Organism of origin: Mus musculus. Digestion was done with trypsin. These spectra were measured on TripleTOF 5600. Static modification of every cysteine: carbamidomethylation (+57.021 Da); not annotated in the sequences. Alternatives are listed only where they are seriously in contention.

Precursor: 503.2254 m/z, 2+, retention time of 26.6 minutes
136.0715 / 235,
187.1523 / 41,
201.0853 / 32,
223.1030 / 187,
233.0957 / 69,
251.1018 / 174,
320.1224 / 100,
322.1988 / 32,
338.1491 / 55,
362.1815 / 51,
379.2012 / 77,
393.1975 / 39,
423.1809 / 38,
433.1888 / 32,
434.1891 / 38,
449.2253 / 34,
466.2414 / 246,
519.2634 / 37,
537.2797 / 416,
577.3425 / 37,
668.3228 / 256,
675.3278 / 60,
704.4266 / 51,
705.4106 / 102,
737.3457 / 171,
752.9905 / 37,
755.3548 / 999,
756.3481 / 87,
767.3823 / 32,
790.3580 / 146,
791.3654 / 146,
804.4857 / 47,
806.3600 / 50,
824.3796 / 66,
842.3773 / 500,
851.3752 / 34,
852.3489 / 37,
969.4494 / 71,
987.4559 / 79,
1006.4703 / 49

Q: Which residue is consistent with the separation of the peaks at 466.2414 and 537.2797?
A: The residue matching the gap of 71.0383 is alanine (A), residue mass 71.0371.

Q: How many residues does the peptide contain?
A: Residue count: 9.

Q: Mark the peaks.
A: 466.24: y4, 537.28: y5, 668.32: y6, 755.35: y7, 842.38: y8, 251.10: b2, 362.18: y3-NH3, 519.26: y5-H2O, 737.35: y7-H2O, 824.38: y8-H2O, 233.10: b2-H2O, 320.12: b3-H2O

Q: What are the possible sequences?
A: YSSMASGFR
Conf.: 99%